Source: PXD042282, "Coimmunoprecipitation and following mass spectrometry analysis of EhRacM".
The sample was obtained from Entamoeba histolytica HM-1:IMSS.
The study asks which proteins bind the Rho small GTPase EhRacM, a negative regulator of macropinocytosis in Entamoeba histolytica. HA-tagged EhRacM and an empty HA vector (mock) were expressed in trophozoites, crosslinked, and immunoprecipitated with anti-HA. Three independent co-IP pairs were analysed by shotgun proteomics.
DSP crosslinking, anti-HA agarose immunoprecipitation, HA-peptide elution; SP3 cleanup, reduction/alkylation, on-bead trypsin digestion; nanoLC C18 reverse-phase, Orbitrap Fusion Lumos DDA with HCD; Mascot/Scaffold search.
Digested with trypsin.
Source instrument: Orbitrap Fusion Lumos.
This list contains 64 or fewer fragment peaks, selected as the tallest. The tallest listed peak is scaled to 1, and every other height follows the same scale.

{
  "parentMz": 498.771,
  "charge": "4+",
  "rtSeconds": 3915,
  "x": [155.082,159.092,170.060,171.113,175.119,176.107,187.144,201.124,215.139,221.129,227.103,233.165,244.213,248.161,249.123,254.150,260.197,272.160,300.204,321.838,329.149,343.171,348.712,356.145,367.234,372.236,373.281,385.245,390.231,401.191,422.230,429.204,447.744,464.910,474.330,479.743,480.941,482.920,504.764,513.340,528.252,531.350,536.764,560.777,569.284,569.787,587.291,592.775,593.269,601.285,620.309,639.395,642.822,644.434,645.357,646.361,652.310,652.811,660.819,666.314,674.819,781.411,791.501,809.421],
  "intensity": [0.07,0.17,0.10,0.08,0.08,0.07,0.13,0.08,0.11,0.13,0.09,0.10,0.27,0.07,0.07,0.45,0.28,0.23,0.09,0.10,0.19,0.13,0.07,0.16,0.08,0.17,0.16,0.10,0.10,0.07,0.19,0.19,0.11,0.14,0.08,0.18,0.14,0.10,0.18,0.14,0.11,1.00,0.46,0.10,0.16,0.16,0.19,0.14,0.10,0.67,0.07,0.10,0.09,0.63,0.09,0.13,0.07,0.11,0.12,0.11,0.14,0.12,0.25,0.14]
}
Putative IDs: {"SKRPGIGM[Oxidation]DNEFLGTLLK": "very high"}
Modifications: oxidation on M8; Elemental formula: C87H146N24O27S; Monoisotopic mass: 1991.0510 Da; Matched intensity: 57%; Measured neutral mass: 1991.055 Da
Peak labels: [(155.082, "internal-PG"), (171.113, "internal-GI"), (176.107, "b5^3"), (187.144, "y3^2"), (215.139, "internal-TL"), (254.150, "internal-LGT-18"), (260.197, "y2"), (272.160, "internal-LGT"), (348.712, "b7^2"), (372.236, "b3"), (373.281, "y3"), (385.245, "internal-LGTL"), (401.191, "b11^3"), (422.230, "b8^2"), (474.330, "y4"), (479.743, "b9^2"), (513.340, "y5-18"), (528.252, "b10-17^2"), (531.350, "y5"), (536.764, "b10^2"), (592.775, "b11-17^2"), (601.285, "b11^2"), (639.395, "b6"), (644.434, "y6"), (674.819, "b12^2"), (791.501, "y7")]